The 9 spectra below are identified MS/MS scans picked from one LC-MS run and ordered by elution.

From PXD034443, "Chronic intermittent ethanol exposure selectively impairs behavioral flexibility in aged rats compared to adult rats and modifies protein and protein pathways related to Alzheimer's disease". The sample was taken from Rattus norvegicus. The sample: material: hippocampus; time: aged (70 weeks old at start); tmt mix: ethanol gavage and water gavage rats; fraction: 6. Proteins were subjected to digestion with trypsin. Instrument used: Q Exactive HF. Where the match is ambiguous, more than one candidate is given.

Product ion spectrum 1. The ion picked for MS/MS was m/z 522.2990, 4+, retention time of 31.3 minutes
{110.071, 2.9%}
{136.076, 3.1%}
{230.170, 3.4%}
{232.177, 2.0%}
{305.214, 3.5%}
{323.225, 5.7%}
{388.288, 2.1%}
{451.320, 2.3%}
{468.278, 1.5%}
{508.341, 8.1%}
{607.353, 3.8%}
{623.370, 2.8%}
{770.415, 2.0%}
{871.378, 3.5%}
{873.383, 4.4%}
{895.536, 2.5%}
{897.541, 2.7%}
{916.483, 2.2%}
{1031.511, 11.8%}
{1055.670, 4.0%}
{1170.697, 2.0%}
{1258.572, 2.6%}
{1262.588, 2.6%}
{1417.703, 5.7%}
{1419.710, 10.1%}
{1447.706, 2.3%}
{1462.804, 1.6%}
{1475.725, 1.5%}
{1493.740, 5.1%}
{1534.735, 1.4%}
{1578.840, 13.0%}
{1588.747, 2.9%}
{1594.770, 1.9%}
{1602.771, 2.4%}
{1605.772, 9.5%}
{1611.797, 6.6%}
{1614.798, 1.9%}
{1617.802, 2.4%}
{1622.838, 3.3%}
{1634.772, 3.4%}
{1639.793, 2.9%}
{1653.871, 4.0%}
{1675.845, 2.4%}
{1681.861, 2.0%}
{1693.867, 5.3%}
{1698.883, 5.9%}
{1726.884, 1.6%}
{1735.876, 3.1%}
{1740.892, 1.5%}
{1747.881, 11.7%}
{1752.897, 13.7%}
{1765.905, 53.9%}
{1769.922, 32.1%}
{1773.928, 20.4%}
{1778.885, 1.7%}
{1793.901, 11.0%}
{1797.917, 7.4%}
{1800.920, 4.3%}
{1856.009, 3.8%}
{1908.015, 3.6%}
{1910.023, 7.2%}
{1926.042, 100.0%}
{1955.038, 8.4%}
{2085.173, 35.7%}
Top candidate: (tmtpro)-YRYEDK(tmtpro)DGK(tmtpro)
Reliability: high
Formula: C75[13C]21H151N17[15N]6O27
Backbone bonds with an ion: 7 of 8
Measured neutral mass: 2085.167 Da
Annotation:
- 136.076: immonium Y
- 305.214: whole tag
- 451.320: y1
- 468.278: b1
- 508.341: y2
- 607.353: b2-17
- 623.370: y3
- 770.415: b3-17
- 916.483: b4
- 1031.511: b5
- 1055.670: y4
- 1170.697: y5
- 1462.804: y7
- 1578.840: b7

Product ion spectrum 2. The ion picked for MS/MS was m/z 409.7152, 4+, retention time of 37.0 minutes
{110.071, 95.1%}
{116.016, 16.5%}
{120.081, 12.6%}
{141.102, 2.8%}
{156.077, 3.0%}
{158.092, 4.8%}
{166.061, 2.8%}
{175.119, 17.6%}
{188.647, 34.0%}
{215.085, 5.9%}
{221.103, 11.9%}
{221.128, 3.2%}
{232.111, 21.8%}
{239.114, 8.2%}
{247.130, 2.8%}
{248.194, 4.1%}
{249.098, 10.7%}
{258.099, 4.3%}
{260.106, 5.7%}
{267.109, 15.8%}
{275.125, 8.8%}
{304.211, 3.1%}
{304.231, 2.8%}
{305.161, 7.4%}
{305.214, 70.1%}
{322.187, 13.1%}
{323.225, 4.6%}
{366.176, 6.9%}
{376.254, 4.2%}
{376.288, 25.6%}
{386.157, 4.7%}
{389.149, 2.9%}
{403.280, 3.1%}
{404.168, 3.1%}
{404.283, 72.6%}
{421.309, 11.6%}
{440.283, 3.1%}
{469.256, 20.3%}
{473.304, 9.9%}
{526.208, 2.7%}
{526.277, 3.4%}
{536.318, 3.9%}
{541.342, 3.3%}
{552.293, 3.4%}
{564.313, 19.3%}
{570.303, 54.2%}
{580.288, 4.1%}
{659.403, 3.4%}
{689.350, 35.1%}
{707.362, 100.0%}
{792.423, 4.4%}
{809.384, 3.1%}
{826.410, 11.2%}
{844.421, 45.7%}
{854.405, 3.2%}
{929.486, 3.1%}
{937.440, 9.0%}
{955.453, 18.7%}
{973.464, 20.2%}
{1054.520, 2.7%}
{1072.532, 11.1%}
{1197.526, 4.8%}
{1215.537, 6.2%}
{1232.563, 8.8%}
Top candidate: (tmtpro)-VC(cam)VEHHTFFR
Reliability: very high
Formula: C68[13C]7H111N19[15N]2O18S
Backbone bonds with an ion: 9 of 9
Measured neutral mass: 1634.832 Da
Annotation:
- 110.071: immonium H
- 120.081: immonium F
- 158.092: y1-17
- 175.119: y1
- 221.103: int. HT-18
- 232.111: int. C(cam)V-28
- 239.114: int. HT
- 247.130: int. HH-28
- 249.098: int. EH-18
- 260.106: int. C(cam)V
- 267.109: int. EH
- 275.125: int. HH
- 305.161: y2-17
- 305.214: whole tag
- 322.187: y2
- 366.176: int. VEH
- 376.288: a1
- 386.157: int. EHH-18
- 389.149: int. C(cam)VE
- 404.168: int. EHH
- 404.283: b1
- 469.256: y3
- 526.208: int. C(cam)VEH
- 536.318: a2
- 552.293: y4-18
- 564.313: b2
- 570.303: y4
- 689.350: y5-18
- 707.362: y5
- 792.423: b4
- 826.410: y6-18
- 844.421: y6
- 929.486: b5
- 955.453: y7-18
- 973.464: y7
- 1054.520: y8-18
- 1072.532: y8
- 1215.537: y9-17
- 1232.563: y9

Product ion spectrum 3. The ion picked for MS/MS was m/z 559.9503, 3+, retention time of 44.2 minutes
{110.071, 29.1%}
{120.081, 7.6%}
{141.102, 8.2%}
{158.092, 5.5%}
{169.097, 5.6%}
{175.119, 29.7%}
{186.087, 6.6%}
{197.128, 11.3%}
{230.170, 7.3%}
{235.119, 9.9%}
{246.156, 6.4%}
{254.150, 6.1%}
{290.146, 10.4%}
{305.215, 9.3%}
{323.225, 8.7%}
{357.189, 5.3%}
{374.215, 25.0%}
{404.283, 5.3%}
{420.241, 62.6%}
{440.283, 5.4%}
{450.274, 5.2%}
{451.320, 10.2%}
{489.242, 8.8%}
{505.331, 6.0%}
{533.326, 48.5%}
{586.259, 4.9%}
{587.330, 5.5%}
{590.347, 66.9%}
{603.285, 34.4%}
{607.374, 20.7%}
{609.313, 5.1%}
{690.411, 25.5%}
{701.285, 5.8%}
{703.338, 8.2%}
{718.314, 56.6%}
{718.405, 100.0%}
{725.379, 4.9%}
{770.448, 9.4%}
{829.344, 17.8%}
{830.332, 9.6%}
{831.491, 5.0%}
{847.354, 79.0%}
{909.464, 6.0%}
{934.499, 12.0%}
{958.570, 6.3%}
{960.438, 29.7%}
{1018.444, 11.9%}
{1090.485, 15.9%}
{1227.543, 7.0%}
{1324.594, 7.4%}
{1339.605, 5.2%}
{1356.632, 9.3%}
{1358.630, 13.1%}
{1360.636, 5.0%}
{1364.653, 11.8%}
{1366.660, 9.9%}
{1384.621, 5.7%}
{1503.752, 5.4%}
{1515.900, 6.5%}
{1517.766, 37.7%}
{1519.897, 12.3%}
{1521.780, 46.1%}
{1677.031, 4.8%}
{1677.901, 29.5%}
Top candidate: (tmtpro)-DLGQIEDNDQAR
Reliability: very high
Formula: C62[13C]7H113N19[15N]2O27
Backbone bonds with an ion: 11 of 11
Measured neutral mass: 1676.829 Da
Annotation:
- 158.092: y1-17
- 175.119: y1
- 186.087: int. GQ
- 246.156: y2
- 305.215: whole tag
- 357.189: y3-17
- 374.215: y3
- 420.241: b1
- 489.242: y4
- 505.331: a2
- 533.326: b2
- 586.259: y5-17
- 590.347: b3
- 603.285: y5
- 690.411: a4
- 701.285: y6-17
- 718.314: y6
- 718.405: b4
- 829.344: y7-18
- 830.332: y7-17
- 831.491: b5
- 847.354: y7
- 960.438: y8

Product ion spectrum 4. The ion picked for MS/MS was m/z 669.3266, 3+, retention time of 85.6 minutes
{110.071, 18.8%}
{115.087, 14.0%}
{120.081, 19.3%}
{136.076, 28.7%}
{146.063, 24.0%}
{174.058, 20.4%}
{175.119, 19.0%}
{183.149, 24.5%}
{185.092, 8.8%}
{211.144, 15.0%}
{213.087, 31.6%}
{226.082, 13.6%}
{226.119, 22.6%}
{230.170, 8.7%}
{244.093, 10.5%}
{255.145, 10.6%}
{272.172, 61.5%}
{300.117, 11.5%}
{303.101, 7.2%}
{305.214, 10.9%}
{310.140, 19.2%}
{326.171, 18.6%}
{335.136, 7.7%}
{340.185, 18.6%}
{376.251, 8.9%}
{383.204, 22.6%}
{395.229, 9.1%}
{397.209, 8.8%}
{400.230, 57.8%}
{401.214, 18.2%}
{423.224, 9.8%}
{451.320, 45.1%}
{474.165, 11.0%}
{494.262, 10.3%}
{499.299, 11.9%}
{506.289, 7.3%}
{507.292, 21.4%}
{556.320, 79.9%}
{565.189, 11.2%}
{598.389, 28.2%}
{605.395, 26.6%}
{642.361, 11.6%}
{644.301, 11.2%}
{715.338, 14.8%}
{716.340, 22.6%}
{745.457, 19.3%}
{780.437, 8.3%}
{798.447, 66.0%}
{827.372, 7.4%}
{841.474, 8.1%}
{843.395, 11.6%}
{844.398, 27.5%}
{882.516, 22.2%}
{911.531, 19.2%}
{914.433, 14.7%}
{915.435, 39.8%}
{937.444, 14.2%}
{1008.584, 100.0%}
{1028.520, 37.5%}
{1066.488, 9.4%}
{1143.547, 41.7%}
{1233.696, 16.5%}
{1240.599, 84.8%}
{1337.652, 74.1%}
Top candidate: (ac)-MENGPDSPQPLELGVPAGR
Reliability: very high
Formula: C85H136N24O30S
Backbone bonds with an ion: 11 of 18
Measured neutral mass: 2004.958 Da
Annotation:
- 146.063: a1
- 174.058: b1
- 175.119: y1
- 226.119: int. PAG
- 300.117: int. PDS
- 303.101: b2
- 340.185: int. PLE
- 383.204: y4-17
- 400.230: y4
- 474.165: b4
- 499.299: y5
- 556.320: y6
- 780.437: y8-18
- 798.447: y8
- 911.531: y9
- 1008.584: y10
- 1233.696: y12

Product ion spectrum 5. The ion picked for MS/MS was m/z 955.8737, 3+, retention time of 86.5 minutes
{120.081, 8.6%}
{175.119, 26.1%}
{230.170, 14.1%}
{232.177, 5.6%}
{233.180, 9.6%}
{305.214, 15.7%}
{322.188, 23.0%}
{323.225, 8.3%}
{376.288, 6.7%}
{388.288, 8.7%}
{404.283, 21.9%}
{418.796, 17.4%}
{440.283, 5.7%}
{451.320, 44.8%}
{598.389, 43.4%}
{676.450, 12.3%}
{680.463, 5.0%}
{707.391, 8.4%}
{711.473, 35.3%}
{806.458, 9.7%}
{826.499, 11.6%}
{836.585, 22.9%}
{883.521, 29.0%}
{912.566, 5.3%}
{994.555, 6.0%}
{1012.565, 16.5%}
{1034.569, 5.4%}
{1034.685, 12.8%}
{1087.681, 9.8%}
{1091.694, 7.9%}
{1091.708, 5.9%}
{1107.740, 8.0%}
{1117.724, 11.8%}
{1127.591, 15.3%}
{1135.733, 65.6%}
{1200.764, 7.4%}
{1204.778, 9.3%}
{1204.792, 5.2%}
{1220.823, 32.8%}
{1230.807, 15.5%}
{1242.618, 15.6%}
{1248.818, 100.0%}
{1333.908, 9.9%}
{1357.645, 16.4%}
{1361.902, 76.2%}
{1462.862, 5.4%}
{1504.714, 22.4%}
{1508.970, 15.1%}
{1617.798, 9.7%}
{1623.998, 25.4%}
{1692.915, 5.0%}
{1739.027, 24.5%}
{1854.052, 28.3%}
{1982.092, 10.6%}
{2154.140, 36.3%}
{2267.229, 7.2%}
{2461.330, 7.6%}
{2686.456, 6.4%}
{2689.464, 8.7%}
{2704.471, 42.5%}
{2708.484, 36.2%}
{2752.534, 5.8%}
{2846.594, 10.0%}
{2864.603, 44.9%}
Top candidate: (tmtpro)-VK(tmtpro)PTTIIFDDDEGDLFK(tmtpro)
Reliability: very high
Formula: C113[13C]21H212N22[15N]6O39
Backbone bonds with an ion: 15 of 16
Measured neutral mass: 2864.599 Da
Annotation:
- 120.081: immonium F
- 305.214: whole tag
- 376.288: a1
- 404.283: b1
- 418.796: b2^2
- 451.320: y1
- 598.389: y2
- 711.473: y3
- 826.499: y4
- 836.585: b2
- 883.521: y5
- 994.555: y6-18
- 1012.565: y6
- 1034.685: b4
- 1107.740: a5
- 1117.724: b5-18
- 1127.591: y7
- 1135.733: b5
- 1220.823: a6
- 1230.807: b6-18
- 1242.618: y8
- 1248.818: b6
- 1333.908: a7
- 1357.645: y9
- 1361.902: b7
- 1504.714: y10
- 1508.970: b8
- 1617.798: y11
- 1623.998: b9
- 1739.027: b10
- 1854.052: b11

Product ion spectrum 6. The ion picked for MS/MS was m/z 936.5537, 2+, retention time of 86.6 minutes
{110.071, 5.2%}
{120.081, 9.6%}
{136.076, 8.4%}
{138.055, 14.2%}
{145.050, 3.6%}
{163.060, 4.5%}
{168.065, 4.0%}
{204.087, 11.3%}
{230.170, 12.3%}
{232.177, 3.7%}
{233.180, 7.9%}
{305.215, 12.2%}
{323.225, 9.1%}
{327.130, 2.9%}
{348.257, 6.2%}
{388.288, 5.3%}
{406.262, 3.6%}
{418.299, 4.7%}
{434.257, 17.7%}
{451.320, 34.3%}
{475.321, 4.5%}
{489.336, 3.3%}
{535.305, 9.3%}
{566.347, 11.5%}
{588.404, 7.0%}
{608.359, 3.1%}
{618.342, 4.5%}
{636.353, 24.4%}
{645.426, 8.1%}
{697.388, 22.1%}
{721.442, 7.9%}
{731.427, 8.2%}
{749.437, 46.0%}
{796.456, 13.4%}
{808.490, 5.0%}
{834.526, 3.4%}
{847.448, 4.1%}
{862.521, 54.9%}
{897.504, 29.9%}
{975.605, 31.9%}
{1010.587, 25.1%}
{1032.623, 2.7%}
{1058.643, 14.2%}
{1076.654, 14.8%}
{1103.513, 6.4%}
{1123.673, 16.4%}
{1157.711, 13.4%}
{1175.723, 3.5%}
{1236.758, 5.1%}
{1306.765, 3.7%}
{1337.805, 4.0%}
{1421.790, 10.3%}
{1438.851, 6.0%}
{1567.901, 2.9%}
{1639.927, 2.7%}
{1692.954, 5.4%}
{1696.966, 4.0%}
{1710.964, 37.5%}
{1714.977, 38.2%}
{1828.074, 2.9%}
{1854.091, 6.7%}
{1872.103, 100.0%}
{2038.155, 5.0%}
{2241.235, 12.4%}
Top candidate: (tmtpro)-ETTIIITVMDK(tmtpro)
Reliability: very high
Formula: C71[13C]14H148N14[15N]4O25S
Backbone bonds with an ion: 10 of 10
Measured neutral mass: 1871.093 Da
Annotation:
- 305.215: whole tag
- 406.262: a1
- 434.257: b1
- 451.320: y1
- 535.305: b2
- 566.347: y2
- 608.359: a3
- 618.342: b3-18
- 636.353: b3
- 697.388: y3
- 721.442: a4
- 731.427: b4-18
- 749.437: b4
- 796.456: y4
- 834.526: a5
- 862.521: b5
- 897.504: y5
- 975.605: b6
- 1010.587: y6
- 1058.643: b7-18
- 1076.654: b7
- 1123.673: y7
- 1157.711: b8-18
- 1175.723: b8
- 1236.758: y8
- 1306.765: b9
- 1337.805: y9
- 1421.790: b10
- 1438.851: y10
- 1872.103: precursor

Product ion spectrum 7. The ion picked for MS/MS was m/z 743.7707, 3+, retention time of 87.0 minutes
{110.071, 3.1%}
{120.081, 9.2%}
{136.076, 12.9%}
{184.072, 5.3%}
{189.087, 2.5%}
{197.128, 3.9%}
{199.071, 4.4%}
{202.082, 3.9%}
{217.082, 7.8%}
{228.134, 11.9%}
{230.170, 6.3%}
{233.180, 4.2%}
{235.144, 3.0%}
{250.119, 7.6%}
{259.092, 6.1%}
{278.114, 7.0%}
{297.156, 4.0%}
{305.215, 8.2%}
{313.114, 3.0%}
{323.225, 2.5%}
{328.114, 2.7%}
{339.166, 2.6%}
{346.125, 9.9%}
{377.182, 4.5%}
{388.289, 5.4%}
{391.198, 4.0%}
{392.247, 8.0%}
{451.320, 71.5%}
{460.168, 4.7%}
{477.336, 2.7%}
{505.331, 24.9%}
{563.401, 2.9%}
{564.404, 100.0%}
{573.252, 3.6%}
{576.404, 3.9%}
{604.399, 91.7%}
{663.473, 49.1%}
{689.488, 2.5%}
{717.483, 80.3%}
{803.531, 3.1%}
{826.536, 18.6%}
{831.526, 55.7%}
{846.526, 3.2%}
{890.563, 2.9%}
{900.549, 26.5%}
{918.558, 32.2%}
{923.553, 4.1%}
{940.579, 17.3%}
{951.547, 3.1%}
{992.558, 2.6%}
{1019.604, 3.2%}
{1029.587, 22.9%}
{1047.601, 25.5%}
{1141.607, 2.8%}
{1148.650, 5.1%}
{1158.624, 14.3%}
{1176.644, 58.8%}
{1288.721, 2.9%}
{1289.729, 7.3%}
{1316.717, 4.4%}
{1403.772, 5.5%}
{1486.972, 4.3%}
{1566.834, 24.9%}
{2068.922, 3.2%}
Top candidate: (tmtpro)-SIVLNSEEINYVIK(tmtpro)
Reliability: very high
Formula: C89[13C]14H171N19[15N]4O30
Backbone bonds with an ion: 13 of 13
Measured neutral mass: 2228.290 Da
Annotation:
- 136.076: immonium Y
- 184.072: int. NS-18
- 189.087: int. SE-28
- 199.071: int. SE-18
- 202.082: int. NS
- 217.082: int. SE
- 228.134: int. LN
- 250.119: int. NY-28
- 259.092: int. EE
- 278.114: int. NY
- 305.215: whole tag
- 328.114: int. SEE-18
- 346.125: int. SEE
- 377.182: int. NYV
- 391.198: int. INY
- 392.247: b1
- 451.320: y1
- 460.168: int. NSEE
- 477.336: a2
- 505.331: b2
- 564.404: y2
- 576.404: a3
- 604.399: b3
- 663.473: y3
- 689.488: a4
- 717.483: b4
- 803.531: a5
- 826.536: y4
- 831.526: b5
- 890.563: a6
- 900.549: b6-18
- 918.558: b6
- 923.553: y5-17
- 940.579: y5
- 1019.604: a7
- 1029.587: b7-18
- 1047.601: b7
- 1148.650: a8
- 1158.624: b8-18
- 1176.644: b8
- 1289.729: b9
- 1403.772: b10
- 1566.834: b11

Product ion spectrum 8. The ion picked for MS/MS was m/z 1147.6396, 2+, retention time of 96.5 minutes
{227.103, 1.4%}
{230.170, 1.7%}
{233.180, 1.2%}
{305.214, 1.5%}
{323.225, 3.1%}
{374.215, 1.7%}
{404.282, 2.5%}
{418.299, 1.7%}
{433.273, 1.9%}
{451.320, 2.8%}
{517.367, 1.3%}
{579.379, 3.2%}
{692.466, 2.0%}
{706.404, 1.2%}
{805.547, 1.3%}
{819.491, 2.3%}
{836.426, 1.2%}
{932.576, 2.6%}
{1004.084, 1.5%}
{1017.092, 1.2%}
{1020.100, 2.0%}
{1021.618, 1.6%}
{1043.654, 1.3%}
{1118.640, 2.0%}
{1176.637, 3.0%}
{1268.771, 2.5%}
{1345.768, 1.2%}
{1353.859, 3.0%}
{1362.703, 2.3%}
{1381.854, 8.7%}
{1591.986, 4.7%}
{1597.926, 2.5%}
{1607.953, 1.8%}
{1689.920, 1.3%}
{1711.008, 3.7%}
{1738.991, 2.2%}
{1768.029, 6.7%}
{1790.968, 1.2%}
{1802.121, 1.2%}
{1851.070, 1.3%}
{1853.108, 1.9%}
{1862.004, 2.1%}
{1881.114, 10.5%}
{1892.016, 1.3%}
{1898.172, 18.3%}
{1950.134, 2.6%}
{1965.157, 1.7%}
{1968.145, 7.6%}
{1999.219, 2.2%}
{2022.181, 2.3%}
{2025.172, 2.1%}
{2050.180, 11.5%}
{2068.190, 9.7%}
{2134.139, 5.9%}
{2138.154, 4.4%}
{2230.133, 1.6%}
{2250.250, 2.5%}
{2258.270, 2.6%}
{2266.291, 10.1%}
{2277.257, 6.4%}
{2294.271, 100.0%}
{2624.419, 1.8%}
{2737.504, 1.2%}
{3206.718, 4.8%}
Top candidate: (tmtpro)-QATTIIADNIIFLSDQAR
Reliability: high
Formula: C95[13C]7H169N25[15N]2O32
Backbone bonds with an ion: 10 of 17
Measured neutral mass: 2293.265 Da
Annotation:
- 305.214: whole tag
- 374.215: y3
- 433.273: b1
- 706.404: b4
- 819.491: b5
- 836.426: y7
- 932.576: b6
- 1118.640: b8
- 1176.637: y10
- 1345.768: b10
- 1362.703: y12
- 1689.920: y15
- 1790.968: y16
- 1862.004: y17
- 2294.271: precursor

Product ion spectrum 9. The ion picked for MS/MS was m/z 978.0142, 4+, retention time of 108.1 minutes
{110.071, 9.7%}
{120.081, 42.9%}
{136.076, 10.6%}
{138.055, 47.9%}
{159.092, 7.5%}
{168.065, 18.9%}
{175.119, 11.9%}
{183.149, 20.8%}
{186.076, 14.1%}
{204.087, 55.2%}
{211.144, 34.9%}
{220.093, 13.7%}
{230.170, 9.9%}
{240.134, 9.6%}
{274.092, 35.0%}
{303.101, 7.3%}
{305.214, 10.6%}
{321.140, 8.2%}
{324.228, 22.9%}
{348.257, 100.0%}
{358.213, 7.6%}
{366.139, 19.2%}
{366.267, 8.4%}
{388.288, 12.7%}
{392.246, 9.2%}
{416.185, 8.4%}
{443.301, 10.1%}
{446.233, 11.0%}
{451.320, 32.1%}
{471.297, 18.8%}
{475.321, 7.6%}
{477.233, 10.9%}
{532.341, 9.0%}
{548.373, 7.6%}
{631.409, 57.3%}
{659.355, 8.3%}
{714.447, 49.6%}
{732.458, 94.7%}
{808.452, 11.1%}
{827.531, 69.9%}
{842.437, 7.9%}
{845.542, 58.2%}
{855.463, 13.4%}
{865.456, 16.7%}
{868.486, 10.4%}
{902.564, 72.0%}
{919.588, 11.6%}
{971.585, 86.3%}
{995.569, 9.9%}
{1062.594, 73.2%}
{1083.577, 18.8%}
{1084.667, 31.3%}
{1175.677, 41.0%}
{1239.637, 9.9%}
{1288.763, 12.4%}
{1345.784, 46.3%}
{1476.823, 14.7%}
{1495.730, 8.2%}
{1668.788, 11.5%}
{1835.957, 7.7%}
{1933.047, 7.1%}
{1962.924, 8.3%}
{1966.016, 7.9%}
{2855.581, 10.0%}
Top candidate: (tmtpro)-AVGVTIGC(cam)ILGMFPLIFFGGGEEDEK(tmtpro)LETSN
Reliability: very high
Formula: C164[13C]14H280N36[15N]4O53S2
Backbone bonds with an ion: 17 of 30
Measured neutral mass: 3908.028 Da
Annotation:
- 120.081: immonium F
- 183.149: int. PL-28
- 211.144: int. PL
- 220.093: y2
- 305.214: whole tag
- 321.140: y3
- 324.228: int. PLI
- 348.257: a1
- 358.213: int. FPL
- 471.297: int. FPLI
- 475.321: b2
- 532.341: b3
- 631.409: b4
- 714.447: b5-18
- 732.458: b5
- 827.531: b6-18
- 845.542: b6
- 902.564: b7
- 995.569: y6
- 1062.594: b8
- 1175.677: b9
- 1239.637: y8
- 1288.763: b10
- 1345.784: b11
- 1476.823: b12
- 1495.730: y24-17^2
- 1668.788: y13
- 1962.924: y15